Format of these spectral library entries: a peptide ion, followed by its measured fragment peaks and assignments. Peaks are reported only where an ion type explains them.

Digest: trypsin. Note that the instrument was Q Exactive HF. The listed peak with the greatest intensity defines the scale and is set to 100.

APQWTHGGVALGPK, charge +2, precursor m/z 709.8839
101.071 87 imm(Q)
110.071 36 imm(H)
129.102 87 y1-H2O
130.086 33 y1-NH3
141.102 43 a2
147.113 76 y1
159.092 23 imm(W)
169.097 30 b2
226.118 61 internal PQ
226.156 19 y2-H2O
244.165 73 y2
279.145 22 b3-H2O
301.186 67 y3
414.270 24 y4
418.242 35 y9++
485.308 22 y5
561.805 20 y11++
616.828 26 y12-H2O++
617.324 48 y12-NH3++
674.360 100 y13++
698.422 82 y8
835.481 73 y9
936.527 86 y10
1122.608 59 y11
Chance of being right: 0.99

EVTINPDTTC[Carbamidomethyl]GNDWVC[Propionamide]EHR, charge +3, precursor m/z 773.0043
175.119 28 y1
187.144 53 internal TI-CO
201.123 84 a2
211.107 26 b2-H2O
213.087 15 internal PD
215.139 25 internal TI
229.117 28 b2
312.155 55 b3-H2O
314.133 17 internal PDT
330.164 25 b3
425.239 16 b4-H2O
441.221 16 y3
615.264 61 y4
714.336 34 y5
774.816 23 y12++
871.850 19 y14-H2O++
872.346 27 y14-NH3++
880.857 100 y14++
900.411 44 y6
937.879 23 y15++
1015.442 15 y7
1186.503 38 y9
1346.535 41 y10
1447.567 20 y11
Chance of being right: 0.90